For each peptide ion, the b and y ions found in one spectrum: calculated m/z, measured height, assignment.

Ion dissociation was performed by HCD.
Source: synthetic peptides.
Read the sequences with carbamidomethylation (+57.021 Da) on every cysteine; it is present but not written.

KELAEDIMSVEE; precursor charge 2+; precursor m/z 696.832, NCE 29
-----
mz[148.060]=967 "y1"
mz[258.145]=49 "b2"
mz[277.103]=999 "y2"
mz[371.229]=116 "b3"
mz[376.171]=190 "y3"
mz[400.213]=61 "b7(2+)"
mz[442.266]=142 "b4"
mz[463.203]=132 "y4"
mz[465.734]=49 "b8(2+)"
mz[509.250]=212 "b9(2+)"
mz[558.784]=35 "b10(2+)"
mz[571.309]=277 "b5"
mz[594.244]=119 "y5"
mz[623.305]=46 "b11(2+)"
mz[686.336]=455 "b6"
mz[799.420]=894 "b7"
mz[930.460]=805 "b8"
mz[1017.492]=957 "b9"
mz[1116.561]=990 "b10"
mz[1245.603]=279 "b11"
-----

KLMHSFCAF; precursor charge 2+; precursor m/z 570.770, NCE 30
-----
mz[166.086]=999 "y1"
mz[237.123]=470 "y2"
mz[242.186]=51 "b2"
mz[255.646]=11 "b4(2+)"
mz[299.163]=43 "b5(2+)"
mz[372.697]=139 "b6(2+)"
mz[397.154]=215 "y3"
mz[452.712]=912 "b7(2+)"
mz[488.231]=725 "b8(2+)"
mz[510.286]=276 "b4"
mz[544.222]=27 "y4"
mz[597.318]=102 "b5"
mz[631.254]=19 "y5"
mz[744.386]=179 "b6"
mz[768.313]=124 "y6"
mz[899.354]=63 "y7"
mz[904.417]=215 "b7"
mz[975.454]=232 "b8"
mz[1012.438]=58 "y8"
-----

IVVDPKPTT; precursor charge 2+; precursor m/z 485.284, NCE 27
-----
mz[120.066]=41 "y1"
mz[213.160]=724 "b2"
mz[221.113]=9 "y2"
mz[272.160]=37 "y5(2+)"
mz[312.228]=42 "b3"
mz[318.166]=226 "y3"
mz[329.674]=2 "y6(2+)"
mz[375.231]=2 "b7(2+)"
mz[379.208]=20 "y7(2+)"
mz[425.755]=7 "b8(2+)"
mz[427.255]=45 "b4"
mz[428.742]=17 "y8(2+)"
mz[446.261]=41 "y4"
mz[543.314]=999 "y5"
mz[658.341]=152 "y6"
mz[749.456]=2 "b7"
mz[757.409]=539 "y7"
mz[850.503]=14 "b8"
mz[856.477]=80 "y8"
-----

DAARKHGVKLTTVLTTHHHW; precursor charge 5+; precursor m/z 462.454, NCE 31
-----
mz[187.071]=289 "b2"
mz[205.097]=652 "y1"
mz[240.111]=85 "y3(2+)"
mz[308.641]=223 "y4(2+)"
mz[342.156]=598 "y2"
mz[359.164]=199 "y5(2+)"
mz[359.549]=122 "b10(3+)"
mz[368.696]=55 "b7(2+)"
mz[393.232]=65 "b11(3+)"
mz[409.688]=422 "y6(2+)"
mz[414.210]=176 "b4"
mz[418.230]=315 "b8(2+)"
mz[426.914]=50 "b12(3+)"
mz[466.230]=999 "y7(2+)"
mz[479.215]=471 "y3"
mz[482.278]=519 "b9(2+)"
mz[515.765]=472 "y8(2+)"
mz[531.314]=268 "b15(3+)"
mz[538.820]=242 "b10(2+)"
mz[542.305]=510 "b5"
mz[543.967]=89 "y14(3+)"
mz[566.288]=363 "y9(2+)"
mz[589.344]=156 "b11(2+)"
mz[616.274]=223 "y4"
mz[616.812]=165 "y10(2+)"
mz[639.867]=330 "b12(2+)"
mz[656.369]=70 "b18(3+)"
mz[673.354]=75 "y11(2+)"
mz[679.363]=92 "b6"
mz[689.402]=357 "b13(2+)"
mz[717.322]=234 "y5"
mz[736.385]=77 "b7"
mz[745.944]=94 "b14(2+)"
mz[796.468]=62 "b15(2+)"
mz[818.369]=472 "y6"
mz[835.453]=153 "b8"
mz[915.521]=99 "b17(2+)"
mz[931.453]=232 "y7"
-----

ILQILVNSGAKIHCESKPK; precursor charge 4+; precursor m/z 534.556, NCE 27
-----
mz[147.113]=22 "y1"
mz[227.175]=284 "b2"
mz[244.166]=60 "y2"
mz[355.234]=186 "b3"
mz[372.261]=7 "y3"
mz[374.687]=18 "y6(2+)"
mz[443.216]=9 "y7(2+)"
mz[447.903]=16 "y12(3+)"
mz[459.293]=14 "y4"
mz[468.318]=47 "b4"
mz[485.917]=53 "y13(3+)"
mz[499.758]=11 "y8(2+)"
mz[518.940]=126 "y14(3+)"
mz[556.635]=185 "y15(3+)"
mz[563.805]=11 "y9(2+)"
mz[581.402]=14 "b5"
mz[588.335]=44 "y5"
mz[588.654]=42 "b16(3+)"
mz[594.329]=230 "y16(3+)"
mz[627.835]=85 "y11(2+)"
mz[631.352]=999 "b17(3+)"
mz[637.016]=191 "y17(3+)"
mz[663.703]=16 "b18(3+)"
mz[671.351]=135 "y12(2+)"
mz[674.710]=86 "y18(3+)"
mz[680.471]=9 "b6"
mz[728.372]=373 "y13(2+)"
mz[748.366]=26 "y6"
mz[777.906]=245 "y14(2+)"
mz[834.448]=267 "y15(2+)"
mz[882.477]=15 "b16(2+)"
mz[885.425]=29 "y7"
mz[890.991]=95 "y16(2+)"
mz[998.509]=13 "y8"
-----

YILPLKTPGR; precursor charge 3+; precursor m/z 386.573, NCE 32
-----
mz[165.100]=87 "y3(2+)"
mz[175.119]=165 "y1"
mz[215.624]=12 "y4(2+)"
mz[232.140]=58 "y2"
mz[277.155]=211 "b2"
mz[279.672]=63 "y5(2+)"
mz[329.193]=593 "y3"
mz[336.214]=80 "y6(2+)"
mz[384.740]=999 "y7(2+)"
mz[390.239]=22 "b3"
mz[430.241]=565 "y4"
mz[441.282]=216 "y8(2+)"
mz[487.292]=18 "b4"
mz[497.824]=8 "y9(2+)"
mz[558.336]=746 "y5"
mz[671.420]=443 "y6"
mz[768.473]=369 "y7"
-----

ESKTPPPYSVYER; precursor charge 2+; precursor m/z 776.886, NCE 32
-----
mz[175.119]=80 "y1"
mz[304.162]=11 "y2"
mz[345.177]=110 "b3"
mz[446.225]=319 "b4"
mz[457.224]=80 "y7(2+)"
mz[467.225]=20 "y3"
mz[505.751]=322 "y8(2+)"
mz[543.277]=16 "b5"
mz[554.277]=419 "y9(2+)"
mz[566.293]=14 "y4"
mz[604.801]=13 "y10(2+)"
mz[653.325]=33 "y5"
mz[712.364]=10 "y12(2+)"
mz[816.389]=32 "y6"
mz[913.441]=194 "y7"
mz[1010.494]=248 "y8"
mz[1107.547]=999 "y9"
mz[1208.595]=139 "y10"
-----